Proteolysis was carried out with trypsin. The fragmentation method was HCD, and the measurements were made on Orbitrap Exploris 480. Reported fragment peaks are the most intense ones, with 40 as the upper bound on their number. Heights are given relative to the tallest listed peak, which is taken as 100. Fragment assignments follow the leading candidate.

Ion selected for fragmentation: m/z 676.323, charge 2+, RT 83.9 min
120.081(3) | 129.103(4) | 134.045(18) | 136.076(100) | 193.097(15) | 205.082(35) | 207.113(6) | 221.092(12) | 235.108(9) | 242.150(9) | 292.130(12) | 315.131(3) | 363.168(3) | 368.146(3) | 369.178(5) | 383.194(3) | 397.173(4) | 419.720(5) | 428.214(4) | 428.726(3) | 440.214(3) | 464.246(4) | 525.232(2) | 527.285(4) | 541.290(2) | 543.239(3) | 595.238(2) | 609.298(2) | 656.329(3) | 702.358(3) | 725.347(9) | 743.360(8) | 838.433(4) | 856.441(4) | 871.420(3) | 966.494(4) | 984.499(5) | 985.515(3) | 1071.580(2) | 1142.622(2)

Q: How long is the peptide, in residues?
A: The peptide is 13 residues long.

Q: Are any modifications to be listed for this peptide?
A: The answer is no.

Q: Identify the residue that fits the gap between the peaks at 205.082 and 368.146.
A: Delta = 163.064; match: tyrosine (Y) (residue mass 163.063).

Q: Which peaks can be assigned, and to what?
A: 134.045 [y(1) +D]; 205.082 [y(2) +A]; 368.146 [y(3) +Y]; 242.150 [b(2) +IQ]; 428.214 [b(4) +EG]; 527.285 [b(5) +V]; 656.329 [b(6) +E]; 743.360 [b(7) +S]; 856.441 [b(8) +L]; 984.499 [b(10) +AG]; 725.347 [b(7)-H2O]; 838.433 [b(8)-H2O]; 966.494 [b(10)-H2O]; 193.097 [GY-CO internal]; 207.113 [YA-CO internal]; 221.092 [GY internal]; 235.108 [YA internal]; 292.130 [AGY internal]; 315.131 [QEG internal]; 363.168 [AGYA internal]; 136.076 [imm Y]

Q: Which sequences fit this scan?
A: IQEGVESLAGYAD (99%)

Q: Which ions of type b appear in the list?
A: b2, b4, b5, b6, b7, b8 and b10.